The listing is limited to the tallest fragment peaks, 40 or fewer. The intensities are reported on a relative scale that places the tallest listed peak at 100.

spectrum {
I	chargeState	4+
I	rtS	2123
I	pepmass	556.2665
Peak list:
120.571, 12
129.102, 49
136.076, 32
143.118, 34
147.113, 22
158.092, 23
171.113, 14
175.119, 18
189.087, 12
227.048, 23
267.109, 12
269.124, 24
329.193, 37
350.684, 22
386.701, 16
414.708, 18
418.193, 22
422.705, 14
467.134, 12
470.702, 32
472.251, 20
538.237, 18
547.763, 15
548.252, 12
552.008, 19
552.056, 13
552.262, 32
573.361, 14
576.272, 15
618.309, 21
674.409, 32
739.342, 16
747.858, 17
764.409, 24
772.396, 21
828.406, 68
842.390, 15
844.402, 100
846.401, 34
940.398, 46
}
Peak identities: 147.113 -> y1, 618.309 -> y5, 747.858 -> y12++, 846.401 -> y15++, 418.193 -> b4, 129.102 -> y1-H2O, 828.406 -> y7-H2O, 414.708 -> y7-H2O++, 739.342 -> y12-NH3++, 940.398 -> b10-NH3, 470.702 -> b10-NH3++, 552.008 -> precursor-NH3++++, 136.076 -> Y immonium, 552.262 -> precursor-NH3++++ isotope
Candidate: SKSDIGS[Dehydrated]ADNYQKEVDEINK
Estimated probability: 25%
Competing matches: SKSDIGSADNYQKE[Dehydrated]VDEINK, probability 10%
The doubt is over which residue is modified.
Measured neutral mass: 2221.037 Da

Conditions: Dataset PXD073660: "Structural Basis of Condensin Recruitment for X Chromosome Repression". organism=Caenorhabditis elegans. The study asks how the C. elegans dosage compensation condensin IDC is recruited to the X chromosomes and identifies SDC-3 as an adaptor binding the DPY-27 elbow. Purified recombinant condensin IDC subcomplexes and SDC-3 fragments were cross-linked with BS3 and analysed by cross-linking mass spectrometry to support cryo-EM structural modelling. Recorded for this sample: treatment: BS3 cross-linking; dose: 0.5 mM BS3; extract: in-gel trypsin digest of cross-linked bands. The protein sample was treated with trypsin for digestion. Spectra from Orbitrap Ascend.